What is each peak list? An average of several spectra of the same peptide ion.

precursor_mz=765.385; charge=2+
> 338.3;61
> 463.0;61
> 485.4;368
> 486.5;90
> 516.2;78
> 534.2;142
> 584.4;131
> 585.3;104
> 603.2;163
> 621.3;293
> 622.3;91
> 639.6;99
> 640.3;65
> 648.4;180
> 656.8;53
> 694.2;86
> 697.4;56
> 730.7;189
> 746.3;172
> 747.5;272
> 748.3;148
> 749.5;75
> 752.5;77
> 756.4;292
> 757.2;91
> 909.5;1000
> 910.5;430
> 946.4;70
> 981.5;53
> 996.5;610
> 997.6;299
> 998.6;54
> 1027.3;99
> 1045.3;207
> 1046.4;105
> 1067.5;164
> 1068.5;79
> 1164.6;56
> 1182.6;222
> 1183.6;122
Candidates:
1) SFLDASPDLVFYR: almost certain, 99%
Modified residues: none; Formula: C72H104N16O21; Theoretical neutral mass: 1528.7562 Da; Source protein: Aerobic respiration control sensor protein ArcB (arcB, P0AEC3); Location: 159-171; Order not fixed by the main ion series: S1-F2, P7-D8, Y12-R13
Ion assignments: 338.3 = y2, 463.0 = b4, 485.4 = y3, 486.5 = y3 13C, 516.2 = b5-18, 534.2 = b5, 584.4 = y4, 603.2 = b6-18, 621.3 = b6, 622.3 = b6 13C, 648.4 = y11^2, 697.4 = y5, 756.4 = prec-18^2, 909.5 = y7, 910.5 = y7 13C, 946.4 = b9, 996.5 = y8, 997.6 = y8 13C, 1045.3 = b10, 1046.4 = b10 13C, 1067.5 = y9, 1068.5 = y9 13C, 1182.6 = y10, 1183.6 = y10 13C

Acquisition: The sample was prepared from Escherichia coli. Dissociation method: CID. Expect fragment mass errors of up to 0.5 m/z.